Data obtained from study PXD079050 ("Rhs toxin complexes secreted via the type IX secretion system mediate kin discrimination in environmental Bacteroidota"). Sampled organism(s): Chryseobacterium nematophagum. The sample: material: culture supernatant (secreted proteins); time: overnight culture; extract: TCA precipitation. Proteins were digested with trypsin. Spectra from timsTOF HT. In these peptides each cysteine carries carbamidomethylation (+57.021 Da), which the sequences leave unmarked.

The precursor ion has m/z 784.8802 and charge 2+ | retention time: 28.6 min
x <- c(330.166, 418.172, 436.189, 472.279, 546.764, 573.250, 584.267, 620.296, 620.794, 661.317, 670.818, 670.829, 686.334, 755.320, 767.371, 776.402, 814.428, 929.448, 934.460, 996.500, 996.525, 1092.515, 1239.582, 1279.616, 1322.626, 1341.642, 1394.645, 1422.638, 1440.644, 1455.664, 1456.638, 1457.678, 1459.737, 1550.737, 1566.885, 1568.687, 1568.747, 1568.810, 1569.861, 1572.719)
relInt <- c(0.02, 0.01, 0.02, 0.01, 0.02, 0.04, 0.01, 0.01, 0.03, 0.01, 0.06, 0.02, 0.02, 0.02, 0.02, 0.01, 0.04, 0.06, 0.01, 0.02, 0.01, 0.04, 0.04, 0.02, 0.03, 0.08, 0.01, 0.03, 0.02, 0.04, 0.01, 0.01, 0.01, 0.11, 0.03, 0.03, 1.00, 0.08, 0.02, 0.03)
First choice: LDTFYDKIHECK
Assignment confidence: very high, 99%
Runners-up: -
Molecular formula: C70H105N17O22S; Explained intensity: 72%; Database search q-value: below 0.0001; From protein: Ribosome-associated translation inhibitor RaiA (D1631_17150, A0A3M7L9B3); Taxon: Chryseobacterium nematophagum; Residues the ladder does not order: E10-C11
Peak identities: 330.166 = b3, 418.172 = y3-H2O, 436.189 = y3, 546.764 = y8++, 573.250 = y4, 620.296 = y9++, 670.818 = y10++, 686.334 = y5, 755.320 = b6, 814.428 = y6, 929.448 = y7, 996.500 = b8, 1092.515 = y8, 1239.582 = y9, 1322.626 = y10-H2O, 1394.645 = a11, 1422.638 = b11, 1455.664 = y11, 1568.747 = prec